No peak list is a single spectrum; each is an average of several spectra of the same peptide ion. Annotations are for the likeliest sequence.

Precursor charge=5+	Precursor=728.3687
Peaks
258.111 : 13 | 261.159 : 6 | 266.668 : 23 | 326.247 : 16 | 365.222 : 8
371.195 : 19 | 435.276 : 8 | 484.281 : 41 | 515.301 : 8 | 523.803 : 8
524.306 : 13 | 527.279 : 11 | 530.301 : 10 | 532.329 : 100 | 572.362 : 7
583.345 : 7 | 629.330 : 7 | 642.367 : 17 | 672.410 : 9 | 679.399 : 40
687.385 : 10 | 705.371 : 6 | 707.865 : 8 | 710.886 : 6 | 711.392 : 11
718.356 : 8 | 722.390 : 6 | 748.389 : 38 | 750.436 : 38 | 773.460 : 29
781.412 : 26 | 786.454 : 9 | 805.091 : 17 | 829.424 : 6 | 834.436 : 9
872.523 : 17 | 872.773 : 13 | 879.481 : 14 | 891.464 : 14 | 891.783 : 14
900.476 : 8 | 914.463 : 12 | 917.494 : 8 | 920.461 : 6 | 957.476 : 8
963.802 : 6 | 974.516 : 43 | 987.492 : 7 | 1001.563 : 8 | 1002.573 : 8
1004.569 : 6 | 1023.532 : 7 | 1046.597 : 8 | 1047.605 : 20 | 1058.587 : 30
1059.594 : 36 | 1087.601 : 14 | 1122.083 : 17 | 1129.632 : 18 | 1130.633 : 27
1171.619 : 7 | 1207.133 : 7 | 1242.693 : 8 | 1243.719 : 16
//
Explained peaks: 435.28 y3 +FLR, 532.33 y4 +P, 266.67 y4^2+, 679.40 y5 +F, 750.44 y6 +A, 879.48 y7 +E, 1023.53 y9 +GS, 920.46 y17^2+, 1004.57 b10, 707.87 b14^2+, 705.37 b20^3+, 1122.08 b21^2+ +E, 748.39 b21^3+, 1171.62 b22^2+ +V, 781.41 b22^3+, 1207.13 b23^2+ +A, 805.09 b23^3+, 515.30 y4-17, 371.20 internal-AEVA
Rank 1: IGKHNGGQVIHSADERVPFAEVASDGSEAFPFLR (confidence 0.90)
Mods: none
Formula: C161H245N47O50
Calculated monoisotopic mass: 3636.8073 Da
Taxon: Escherichia coli
Stretches of unproven order: I1-I10, H11-D14, E15-V17, P18-A20, S24-D25, G26-S27, F32-R34

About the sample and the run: The specimen is from Escherichia coli. Fragmentation by HCD.